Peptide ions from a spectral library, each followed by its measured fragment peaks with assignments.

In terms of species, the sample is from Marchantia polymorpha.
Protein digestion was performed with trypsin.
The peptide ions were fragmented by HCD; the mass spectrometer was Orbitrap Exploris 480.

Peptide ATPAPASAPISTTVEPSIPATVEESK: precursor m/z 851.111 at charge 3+
128.624|3
129.102|4 = y1-H2O
130.065|3
131.070|3
141.102|9 = internal-PA-CO
145.097|6 = a2
147.113|4 = y1
157.097|4 = internal-PS-CO
159.092|10
167.081|10 = internal-PS-H2O
169.097|23 = internal-PA
173.092|9 = b2
173.128|8 = internal-IS-CO
183.149|3 = internal-PI-CO
185.092|15 = internal-PS
185.165|8
199.107|3 = internal-TP
201.123|6 = internal-IS
211.144|3 = internal-PI
213.159|5
229.118|4 = internal-VE
234.144|5 = y2
252.134|14 = b3-H2O
254.113|5
256.129|4 = internal-PAS
270.144|10 = b3
280.165|11 = internal-PIS-H2O
282.181|4 = internal-API
296.658|4
298.118|3
298.176|8 = internal-PIS
300.192|3
309.156|5
313.187|4 = a4
327.166|5 = internal-APAS
337.187|5 = internal-PAPA
341.181|13 = b4
351.202|5
369.213|4 = internal-SAPI
370.209|3
373.209|6
381.214|5
395.707|7
396.717|6
398.203|4
404.714|3
424.218|3 = internal-PAPAS
429.229|4
430.722|7 = y8++
460.240|4
477.245|6
479.753|22
482.260|4
488.759|8
492.230|9 = y4
495.256|8 = internal-PAPASA
498.255|5 = internal-PATVE
517.261|6
526.226|4
537.304|4 = internal-PASAPI
538.295|7
579.307|8 = y11++
591.297|6 = y5
596.303|4 = b7
624.336|4
627.298|6 = internal-PATVEE
639.304|6
649.327|7 = b8-H2O
667.338|7 = b8
692.346|9 = y6
705.395|6
714.327|5
728.382|7
738.376|7
752.373|4
763.384|5 = y7
790.408|4
808.425|6
833.447|5
842.424|7 = y8-H2O
860.435|100 = y8
866.412|3
907.489|5
958.499|3
965.483|4
973.520|6 = y9
976.508|8
1054.536|6
1060.550|9 = y10
1069.969|3
1093.537|5
1139.591|5 = y11-H2O
1148.592|5 = b13-H2O
1157.603|69 = y11
1166.602|3 = b13
1222.632|3
1268.641|6 = y12-H2O
1286.645|14 = y12
1385.715|4 = y13
1394.708|3 = b15
ID confidence: 99%

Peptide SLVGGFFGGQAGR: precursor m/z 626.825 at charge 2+
120.081|21 = F immonium
129.054|3
129.066|2 = internal-AG
129.102|9 = internal-VG-CO
130.065|2
130.086|3
131.070|4
133.085|2
136.075|6
141.102|3
143.118|2
145.097|2
147.112|4
149.081|2
157.097|6 = internal-VG
157.132|2
158.092|4 = y1-NH3
159.091|3
169.133|11
173.128|67 = a2
173.138|2
175.119|6 = y1
177.102|4
185.165|4
187.071|1
189.087|2
197.128|4
199.107|2
201.123|55 = b2
202.081|2
207.361|1
214.118|5 = internal-VGG
215.138|3
217.081|1
227.919|2
228.134|2
229.117|2
230.113|4
232.140|4 = y2
233.132|26
233.636|1
243.134|2
244.128|2
247.011|2
255.170|3
257.160|2
258.145|5
261.125|6
262.118|4 = internal-GGF
275.171|5
277.116|2
277.822|1
297.156|3
300.192|3 = b3
303.175|4 = y3
310.212|2
313.141|2
315.166|2
333.191|5
344.145|3
346.677|3 = y7++
360.187|2
386.204|4
386.237|2
398.836|1
402.240|2
404.213|2
462.238|2
488.256|6 = y5
545.279|34 = y6
551.280|5
650.352|2
692.346|41 = y7
765.368|2
839.415|15 = y8
880.405|9
896.436|22 = y9
935.446|2
936.429|2 = y10-NH3
953.458|100 = y10
993.491|10
1052.393|2
1052.527|30 = y11
1116.552|4
ID confidence: 99%

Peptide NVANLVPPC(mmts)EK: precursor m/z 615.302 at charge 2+
120.081|4
126.055|1
127.086|4
129.102|3 = y1-H2O
130.086|1 = y1-NH3
131.070|1
133.061|1
136.075|14
141.102|6
142.122|2
143.118|2
147.113|2 = y1
149.080|1
158.092|1 = internal-AN-CO
169.061|1
169.097|7
169.133|2 = internal-VP-CO
175.119|3
176.107|2
186.087|6 = internal-AN
186.123|50 = a2
187.144|42
197.092|1 = b2-NH3
197.129|2 = internal-VP
200.139|2 = internal-NL-CO
201.123|1
214.118|23 = b2
215.139|8
221.128|1
226.118|2
228.134|3 = internal-NL
232.140|2
244.093|1
258.144|2 = y2-H2O
265.118|4
267.146|1 = b3-H2O
268.128|2 = b3-NH3
276.155|1 = y2
282.181|1
285.155|7 = b3
293.113|4
295.139|1
299.171|7 = internal-ANL
327.202|2 = internal-NLV
344.109|2 = internal-PPC(mmts)
353.217|2
376.100|1 = internal-PC(mmts)E
378.176|2
382.171|2 = b4-NH3
395.203|4
398.239|2 = internal-VANL
399.198|4 = b4
407.155|3
408.224|1
425.151|2 = y3
445.157|1
467.261|2
473.152|6 = internal-PPC(mmts)E
491.162|10
492.242|1
494.271|7 = b5-H2O
512.281|5 = b5
522.204|11 = y4
601.246|8 = y5-H2O
607.355|2
608.360|2
619.257|100 = y5
718.325|10 = y6
721.397|6
722.400|10
831.409|2 = y7
833.432|1
834.422|1
850.441|4
851.443|10
862.411|1
945.451|3 = y8
981.523|1
997.479|1
1013.502|8
1014.506|34
1016.493|8 = y9
ID confidence: 99%